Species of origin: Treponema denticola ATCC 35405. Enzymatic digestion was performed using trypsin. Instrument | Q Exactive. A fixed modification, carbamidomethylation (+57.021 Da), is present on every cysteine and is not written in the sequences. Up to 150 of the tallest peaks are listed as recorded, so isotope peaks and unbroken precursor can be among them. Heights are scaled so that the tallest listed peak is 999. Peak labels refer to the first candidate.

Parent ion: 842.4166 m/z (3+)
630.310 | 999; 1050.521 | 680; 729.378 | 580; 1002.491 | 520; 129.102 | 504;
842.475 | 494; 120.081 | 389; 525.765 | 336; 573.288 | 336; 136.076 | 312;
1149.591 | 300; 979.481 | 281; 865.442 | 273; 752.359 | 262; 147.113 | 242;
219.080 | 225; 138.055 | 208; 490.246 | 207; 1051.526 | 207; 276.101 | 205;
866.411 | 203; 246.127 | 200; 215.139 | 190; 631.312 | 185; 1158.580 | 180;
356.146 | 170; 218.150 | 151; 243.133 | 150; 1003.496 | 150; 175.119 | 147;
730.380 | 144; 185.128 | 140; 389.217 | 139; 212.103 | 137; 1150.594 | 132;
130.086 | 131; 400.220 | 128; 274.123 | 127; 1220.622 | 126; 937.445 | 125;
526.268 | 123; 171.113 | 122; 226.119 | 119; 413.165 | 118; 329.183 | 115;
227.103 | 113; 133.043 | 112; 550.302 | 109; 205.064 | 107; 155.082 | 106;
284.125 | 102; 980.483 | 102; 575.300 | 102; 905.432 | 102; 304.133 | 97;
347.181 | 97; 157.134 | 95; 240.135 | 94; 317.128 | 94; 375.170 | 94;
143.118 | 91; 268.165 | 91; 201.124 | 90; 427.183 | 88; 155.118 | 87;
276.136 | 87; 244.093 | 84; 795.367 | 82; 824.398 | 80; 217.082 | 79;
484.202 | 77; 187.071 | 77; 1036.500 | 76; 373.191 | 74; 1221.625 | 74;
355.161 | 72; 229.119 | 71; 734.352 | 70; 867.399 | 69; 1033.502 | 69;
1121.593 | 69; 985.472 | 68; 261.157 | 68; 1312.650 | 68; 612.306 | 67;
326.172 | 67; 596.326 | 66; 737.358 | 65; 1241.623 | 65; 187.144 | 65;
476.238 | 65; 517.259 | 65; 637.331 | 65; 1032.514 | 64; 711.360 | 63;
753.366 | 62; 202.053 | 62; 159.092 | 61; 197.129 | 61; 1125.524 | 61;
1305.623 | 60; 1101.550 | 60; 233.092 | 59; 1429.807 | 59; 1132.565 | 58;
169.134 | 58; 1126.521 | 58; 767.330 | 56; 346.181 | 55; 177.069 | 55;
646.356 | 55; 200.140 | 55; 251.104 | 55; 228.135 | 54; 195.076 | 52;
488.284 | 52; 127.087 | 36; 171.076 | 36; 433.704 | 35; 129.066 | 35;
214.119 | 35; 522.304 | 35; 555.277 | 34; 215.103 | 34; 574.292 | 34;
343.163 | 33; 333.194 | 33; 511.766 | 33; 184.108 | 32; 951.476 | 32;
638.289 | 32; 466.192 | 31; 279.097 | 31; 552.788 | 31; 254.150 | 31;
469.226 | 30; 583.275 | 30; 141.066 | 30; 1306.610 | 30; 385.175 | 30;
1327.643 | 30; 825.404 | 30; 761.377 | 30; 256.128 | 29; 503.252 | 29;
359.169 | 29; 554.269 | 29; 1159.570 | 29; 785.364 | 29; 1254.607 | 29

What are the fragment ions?
127.09 -> GP-CO internal | 129.10 -> y1-H2O | 130.09 -> y1-NH3 | 133.04 -> imm(C(cam)) | 143.12 -> AV-CO internal | 147.11 -> y1 | 155.08 -> GP internal | 157.13 -> a2 | 171.11 -> AV internal | 177.07 -> M(ox)G-CO internal | 185.13 -> b2 | 200.14 -> y2-H2O | 201.12 -> y2-NH3 | 205.06 -> M(ox)G internal | 218.15 -> y2 | 219.08 -> AM(ox) internal | 227.10 -> PE internal | 228.14 -> IN internal | 229.12 -> VE internal | 246.13 -> CI-CO internal | 254.15 -> VGP internal | 274.12 -> CI internal | 276.10 -> AM(ox)G internal | 284.13 -> GPE internal | 304.13 -> M(ox)GV internal | 317.13 -> GVC internal | 329.18 -> y3-H2O | 343.16 -> DIN internal | 356.15 -> PEE internal | 373.19 -> VCI internal | 375.17 -> VAM(ox)G internal | 413.17 -> GPEE internal | 427.18 -> PEEA internal | 476.24 -> y4 | 490.25 -> b9++ | 522.30 -> a5 | 525.77 -> b10++ | 526.27 -> b10++ 13C | 550.30 -> b5 | 555.28 -> y5-H2O | 573.29 -> y5 | 574.29 -> y5 13C | 575.30 -> b11++ | 630.31 -> y6 | 631.31 -> y6 13C | 637.33 -> b6 | 711.36 -> y7-H2O | 729.38 -> y7 | 730.38 -> y7 13C | 734.35 -> b7-H2O | 752.36 -> b7 | 753.37 -> b7 13C | 865.44 -> b8 | 979.48 -> b9 | 980.48 -> b9 13C | 985.47 -> y9-NH3 | 1002.49 -> y9 | 1003.50 -> y9 13C | 1032.51 -> b10-H2O | 1033.50 -> b10-NH3 | 1050.52 -> b10 | 1051.53 -> b10 13C | 1121.59 -> a11 | 1132.57 -> b11-NH3 | 1149.59 -> b11 | 1150.59 -> b11 13C | 1158.58 -> y11 | 1220.62 -> b12 | 1221.63 -> b12 13C | 1241.62 -> y12-CH4SO | 1305.62 -> y12 | 1312.65 -> y13-CH4SO

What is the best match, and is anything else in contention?
1. LAVEHSDINAVAM(ox)GVCIVGPEEAK - 0.99

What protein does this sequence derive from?
Ribose 5-phosphate isomerase B (rpiB, Q73QU1), residues 95 to 118.

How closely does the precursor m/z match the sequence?
Computed m/z 842.4173, giving -0.9 ppm error.

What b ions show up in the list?
b2, b5, b6, b7, b8, b9, b10, b11 and b12.